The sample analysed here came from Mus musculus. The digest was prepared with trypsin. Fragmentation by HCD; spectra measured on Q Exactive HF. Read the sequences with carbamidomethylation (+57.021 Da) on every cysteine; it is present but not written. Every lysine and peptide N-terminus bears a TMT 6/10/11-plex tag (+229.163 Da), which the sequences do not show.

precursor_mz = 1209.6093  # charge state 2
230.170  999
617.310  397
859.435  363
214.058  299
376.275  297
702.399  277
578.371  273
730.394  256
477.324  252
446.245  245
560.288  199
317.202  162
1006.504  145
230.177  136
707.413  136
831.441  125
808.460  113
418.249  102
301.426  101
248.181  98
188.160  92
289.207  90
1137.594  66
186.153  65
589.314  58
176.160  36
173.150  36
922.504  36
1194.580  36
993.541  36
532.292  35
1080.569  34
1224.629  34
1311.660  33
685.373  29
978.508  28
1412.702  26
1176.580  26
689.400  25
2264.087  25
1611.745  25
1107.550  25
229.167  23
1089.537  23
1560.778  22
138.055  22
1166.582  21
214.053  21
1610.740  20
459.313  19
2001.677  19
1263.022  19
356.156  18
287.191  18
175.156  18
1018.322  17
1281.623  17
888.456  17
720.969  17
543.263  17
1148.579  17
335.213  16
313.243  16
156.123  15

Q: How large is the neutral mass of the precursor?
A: Neutral mass: 2417.204 Da; formula: (m/z − 1.00728) × 2.

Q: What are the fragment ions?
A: y1 +K at 376.275 | y2 +T at 477.324 | y3 +T at 578.371 | y4 +E at 707.413 | y5 +T at 808.460 | y6 +N at 922.504 | y7 +A at 993.541 | y8 +S at 1080.569 | y9 +G at 1137.594 | y10 +S at 1224.629 | y11 +S at 1311.660 | y12 +T at 1412.702 | b1 +S at 317.202 | b2 +E at 446.245 | b3 +N at 560.288 | b4 +G at 617.310 | b5 +L at 730.394 | b6 +E at 859.435 | b7 +F at 1006.504 | b8 +T at 1107.550 | b9 +S at 1194.580 | b10 +S at 1281.623 | b14 at 1610.740 | y2-H2O at 459.313 | y4-H2O at 689.400 | b3-NH3 at 543.263 | b8-H2O at 1089.537 | b9-H2O at 1176.580 | a1 at 289.207 | a2 at 418.249 | a3 at 532.292 | a4 at 589.314 | a5 at 702.399 | a6 at 831.441 | a7 at 978.508 | a9 at 1166.582 | tag ion at 230.170 | b14+i at 1611.745

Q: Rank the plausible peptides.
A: SENGLEFTSSGSANTETTK
Confidence in the match: confident, 99%
Could also be: none close

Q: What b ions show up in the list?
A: b1, b2, b3, b4, b5, b6, b7, b8, b9, b10 and b14.

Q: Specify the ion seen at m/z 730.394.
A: m/z 730.394 is b5: the first 5 residues (SENGL), charge 1+.

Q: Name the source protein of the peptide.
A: Non-selective voltage-gated ion channel VDAC1 (Vdac1, Q60932), residues 48 to 66.